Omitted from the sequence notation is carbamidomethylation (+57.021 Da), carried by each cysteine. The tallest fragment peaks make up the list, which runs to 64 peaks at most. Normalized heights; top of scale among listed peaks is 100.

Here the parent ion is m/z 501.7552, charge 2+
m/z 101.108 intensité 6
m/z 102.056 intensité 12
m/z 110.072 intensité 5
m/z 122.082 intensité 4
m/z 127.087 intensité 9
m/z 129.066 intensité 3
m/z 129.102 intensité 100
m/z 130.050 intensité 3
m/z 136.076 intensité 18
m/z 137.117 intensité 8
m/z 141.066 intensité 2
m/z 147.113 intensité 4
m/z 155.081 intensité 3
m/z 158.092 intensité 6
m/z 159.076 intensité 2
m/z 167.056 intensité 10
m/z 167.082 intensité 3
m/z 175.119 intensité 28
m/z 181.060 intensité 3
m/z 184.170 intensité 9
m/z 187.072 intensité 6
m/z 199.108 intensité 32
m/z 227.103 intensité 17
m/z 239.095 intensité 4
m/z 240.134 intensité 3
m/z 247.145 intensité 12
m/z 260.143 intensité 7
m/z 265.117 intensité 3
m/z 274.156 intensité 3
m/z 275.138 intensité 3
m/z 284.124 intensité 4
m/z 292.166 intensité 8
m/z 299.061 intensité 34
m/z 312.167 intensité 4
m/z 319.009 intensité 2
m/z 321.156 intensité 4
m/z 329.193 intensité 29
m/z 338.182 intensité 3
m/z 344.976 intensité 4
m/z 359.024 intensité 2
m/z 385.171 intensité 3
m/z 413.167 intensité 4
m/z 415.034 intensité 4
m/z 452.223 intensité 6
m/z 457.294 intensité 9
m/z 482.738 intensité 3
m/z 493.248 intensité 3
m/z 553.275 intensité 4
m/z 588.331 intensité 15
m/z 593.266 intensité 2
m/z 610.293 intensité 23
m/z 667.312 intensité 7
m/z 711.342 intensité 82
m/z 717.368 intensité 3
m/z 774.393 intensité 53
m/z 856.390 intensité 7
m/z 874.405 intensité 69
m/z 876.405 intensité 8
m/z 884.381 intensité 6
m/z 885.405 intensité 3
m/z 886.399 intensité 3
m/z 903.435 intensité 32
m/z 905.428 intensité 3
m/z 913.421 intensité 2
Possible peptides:
1) KYTGNTYR: high
Mods: none
Formula: C44H67N13O14
Calculated mass: 1001.4930 Da
Precursor error: +2.8 ppm
Intensity explained: 34%
Backbone bonds with an ion: 6 of 7
Protein match: Fibronectin (FN1, P02751)
Position in protein: 100-107
Order taken from the database: N5-T6
Peak assignments:
y(1): 175.119
y(2): 338.182
y(4): 553.275
y(5): 610.293
y(6): 711.342
y(7): 874.405
b(2): 292.166
y(1)-NH3: 158.092
y(2)-NH3: 321.156
y(5)-NH3: 593.266
y(7)-H2O: 856.390
b(2)-H2O: 274.156
b(2)-NH3: 275.138
a(1): 101.108
immonium Y: 136.076

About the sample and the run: The sample analysed here came from Homo sapiens. Experimental condition: material: breast tumour tissue (FFPE) spiked with super-SILAC mix. Method used for fragmentation: HCD.